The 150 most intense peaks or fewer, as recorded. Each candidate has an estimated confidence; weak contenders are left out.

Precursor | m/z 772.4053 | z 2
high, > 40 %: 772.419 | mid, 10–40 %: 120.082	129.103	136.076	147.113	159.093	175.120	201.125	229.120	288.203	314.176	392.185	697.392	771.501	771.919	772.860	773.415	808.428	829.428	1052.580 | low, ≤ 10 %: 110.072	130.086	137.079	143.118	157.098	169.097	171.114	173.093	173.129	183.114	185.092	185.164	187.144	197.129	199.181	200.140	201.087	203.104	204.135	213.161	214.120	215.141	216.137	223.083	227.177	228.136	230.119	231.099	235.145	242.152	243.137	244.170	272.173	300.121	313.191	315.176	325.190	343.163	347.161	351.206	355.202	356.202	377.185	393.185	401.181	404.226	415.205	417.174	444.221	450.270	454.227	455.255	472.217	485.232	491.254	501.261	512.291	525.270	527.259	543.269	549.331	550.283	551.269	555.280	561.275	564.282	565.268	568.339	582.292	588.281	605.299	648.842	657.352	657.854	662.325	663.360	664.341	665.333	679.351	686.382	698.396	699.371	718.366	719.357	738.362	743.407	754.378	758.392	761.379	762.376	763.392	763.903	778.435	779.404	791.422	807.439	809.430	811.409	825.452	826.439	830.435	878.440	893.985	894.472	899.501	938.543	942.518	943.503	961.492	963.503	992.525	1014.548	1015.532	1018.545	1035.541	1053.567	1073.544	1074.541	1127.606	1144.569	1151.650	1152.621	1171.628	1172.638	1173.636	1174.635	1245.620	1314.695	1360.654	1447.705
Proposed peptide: TEWLDGK[+27.9949]HVVFGK
Posterior probability: 70%
Competing matches: none found
Observed mass: 1542.796 Da
Fragment annotation: imm(H) at 110.072, imm(F) at 120.082, y1-18 at 129.103, y1-17 at 130.086, y1 at 147.113, imm(W) at 159.093, a2 at 203.104, y2 at 204.135, b2 at 231.099, y3 at 351.206, b3 at 417.174, y4 at 450.270, y5 at 549.331, y11-17(2+) at 648.842, y11(2+) at 657.352, y11(2+)+i at 657.854, b11-17(2+) at 662.325, p-18(2+) at 763.392, y7-17 at 825.452, y8 at 899.501, y9 at 1014.548, y10 at 1127.606

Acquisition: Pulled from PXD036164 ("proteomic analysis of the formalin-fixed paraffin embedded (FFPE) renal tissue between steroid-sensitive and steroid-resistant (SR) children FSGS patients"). Source organism: Homo sapiens. Protease: trypsin. The instrument in this experiment was Q Exactive HF; ions were fragmented by HCD.